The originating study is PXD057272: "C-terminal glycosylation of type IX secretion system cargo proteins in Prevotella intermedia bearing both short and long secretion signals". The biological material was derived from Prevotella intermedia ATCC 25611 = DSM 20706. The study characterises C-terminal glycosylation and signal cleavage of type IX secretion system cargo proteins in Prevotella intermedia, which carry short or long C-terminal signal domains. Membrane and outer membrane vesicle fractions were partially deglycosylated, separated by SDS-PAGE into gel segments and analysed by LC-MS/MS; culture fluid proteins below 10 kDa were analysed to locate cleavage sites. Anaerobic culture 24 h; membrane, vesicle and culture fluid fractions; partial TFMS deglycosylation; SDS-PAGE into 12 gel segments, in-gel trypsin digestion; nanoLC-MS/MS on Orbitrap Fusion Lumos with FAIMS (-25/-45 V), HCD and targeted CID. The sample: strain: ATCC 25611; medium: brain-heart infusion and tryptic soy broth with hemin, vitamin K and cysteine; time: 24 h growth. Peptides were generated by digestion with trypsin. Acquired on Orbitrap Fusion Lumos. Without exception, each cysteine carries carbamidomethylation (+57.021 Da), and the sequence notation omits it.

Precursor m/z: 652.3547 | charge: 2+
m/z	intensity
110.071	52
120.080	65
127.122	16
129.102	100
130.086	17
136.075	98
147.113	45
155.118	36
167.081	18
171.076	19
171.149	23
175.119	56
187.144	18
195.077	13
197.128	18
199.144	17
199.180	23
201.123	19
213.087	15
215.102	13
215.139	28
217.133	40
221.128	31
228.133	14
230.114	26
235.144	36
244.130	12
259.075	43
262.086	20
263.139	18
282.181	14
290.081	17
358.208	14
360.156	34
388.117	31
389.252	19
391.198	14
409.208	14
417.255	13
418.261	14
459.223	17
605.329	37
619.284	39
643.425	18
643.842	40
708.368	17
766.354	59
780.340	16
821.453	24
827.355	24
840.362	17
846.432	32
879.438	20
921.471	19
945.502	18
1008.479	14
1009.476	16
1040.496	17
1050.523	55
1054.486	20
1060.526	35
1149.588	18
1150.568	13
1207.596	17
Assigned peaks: 175.12 -> y1; 389.25 -> y3; 708.37 -> y6; 821.45 -> y7; 1050.52 -> y9; 1149.59 -> y10; 155.12 -> b1; 127.12 -> a1; 643.84 -> parent-NH3++; 120.08 -> imm(F)
Leading candidate: (+26.02)-KVNDLFGDTLR [0.80]; else something unlisted [0.20]
Neutral mass: 1302.695 Da